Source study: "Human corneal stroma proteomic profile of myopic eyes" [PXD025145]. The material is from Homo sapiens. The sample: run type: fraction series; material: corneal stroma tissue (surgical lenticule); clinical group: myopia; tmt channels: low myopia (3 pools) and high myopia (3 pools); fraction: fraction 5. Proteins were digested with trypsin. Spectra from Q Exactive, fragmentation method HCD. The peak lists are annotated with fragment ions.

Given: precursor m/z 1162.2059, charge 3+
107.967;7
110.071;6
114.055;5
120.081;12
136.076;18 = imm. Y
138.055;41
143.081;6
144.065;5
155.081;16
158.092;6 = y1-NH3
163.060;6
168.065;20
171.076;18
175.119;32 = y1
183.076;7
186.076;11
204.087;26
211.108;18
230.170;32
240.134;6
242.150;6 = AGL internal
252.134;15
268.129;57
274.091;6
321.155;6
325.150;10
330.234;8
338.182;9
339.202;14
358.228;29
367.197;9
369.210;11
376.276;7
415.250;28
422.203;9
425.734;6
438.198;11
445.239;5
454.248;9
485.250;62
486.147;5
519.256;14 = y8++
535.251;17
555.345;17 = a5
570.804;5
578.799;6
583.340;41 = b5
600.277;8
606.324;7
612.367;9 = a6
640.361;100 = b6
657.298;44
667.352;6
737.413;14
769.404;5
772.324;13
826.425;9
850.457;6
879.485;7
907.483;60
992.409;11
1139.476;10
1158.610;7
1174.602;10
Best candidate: RRAQAGLC(+57.02)VC(+57.02)ASSEPVC(+57.02)GSDANTYANLC(+57.02)QLR
Est. probability: 50%
Precursor neutral mass: 3483.596 Da